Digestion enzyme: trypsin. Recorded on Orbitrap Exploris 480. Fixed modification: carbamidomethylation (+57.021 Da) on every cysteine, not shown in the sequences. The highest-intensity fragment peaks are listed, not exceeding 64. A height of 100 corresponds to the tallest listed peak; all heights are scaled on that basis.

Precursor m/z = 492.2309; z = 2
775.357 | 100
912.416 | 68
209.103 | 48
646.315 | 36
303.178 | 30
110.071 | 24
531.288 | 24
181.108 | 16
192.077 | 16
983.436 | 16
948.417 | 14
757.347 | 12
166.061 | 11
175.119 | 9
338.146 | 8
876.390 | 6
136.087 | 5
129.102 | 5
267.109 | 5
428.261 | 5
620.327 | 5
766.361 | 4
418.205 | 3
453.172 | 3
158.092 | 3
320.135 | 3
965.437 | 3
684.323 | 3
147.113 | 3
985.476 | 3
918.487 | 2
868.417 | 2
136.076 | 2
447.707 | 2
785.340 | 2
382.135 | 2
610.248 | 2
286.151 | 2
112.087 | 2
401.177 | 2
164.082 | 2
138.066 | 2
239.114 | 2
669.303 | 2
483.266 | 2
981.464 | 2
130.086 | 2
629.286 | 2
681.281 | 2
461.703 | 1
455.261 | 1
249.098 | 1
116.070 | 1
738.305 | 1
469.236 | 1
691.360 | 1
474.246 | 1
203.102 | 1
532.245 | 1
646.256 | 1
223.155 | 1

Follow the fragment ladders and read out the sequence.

From precursor m/z 492.2309 and charge 2+, the neutral mass comes to 982.447 Da.

y ladder as read from the C-terminus, with water plus a proton (19.018) as the base:
y1 175.119: +156.101 = R
y ion 303.178: +128.059 = a gap that fits Q, or A + G (order open)
y ion 418.205: +115.027 = D
y ion 531.288: +113.083 = L/I
y ion 646.315: +115.027 = D
y ion 775.357: +129.042 = E
y ion 912.416: +137.059 = H
Delta mass, final y ion to intact peptide (MH+): 71.04 = A

b ladder (N-terminus first), start = proton (1.007):
b2 209.103: +208.096 = a gap that fits A + H (order open)
b3 338.146: +129.043 = E
b4 453.172: +115.026 = D
b6 681.281: +228.109 = a gap that fits D + L/I, or E + V, or M + P (order open)
b7 738.305: +57.024 = G
The whole peptide (MH+ - H2O) lies 227.14 above the last b ion, matching a gap that fits A + R, or L/I + N, or Q + V (order open)

Joining the ladders at b 738.305 and y 175.119: 71.04 = A

The assignment is AHEDLDGAR, and calculation gives its mass as 982.447 Da. These steps cannot tell L from I.

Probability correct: 0.99
Explained peaks:
m/z 110.071: imm. H
m/z 112.087: imm. R-NH3
m/z 158.092: y(1)-NH3
m/z 175.119: y(1)
m/z 181.108: a(2)
m/z 209.103: b(2)
m/z 239.114: HE-CO internal
m/z 249.098: HE-H2O internal
m/z 267.109: HE internal
m/z 286.151: y(3)-NH3
m/z 303.178: y(3)
m/z 320.135: b(3)-H2O
m/z 338.146: b(3)
m/z 382.135: HED internal
m/z 401.177: y(4)-NH3
m/z 418.205: y(4)
m/z 447.707: y(8)-H2O^2
m/z 453.172: b(4)
m/z 531.288: y(5)
m/z 629.286: y(6)-NH3
m/z 646.315: y(6)
m/z 681.281: b(6)
m/z 738.305: b(7)
m/z 757.347: y(7)-H2O
m/z 775.357: y(7)
m/z 912.416: y(8)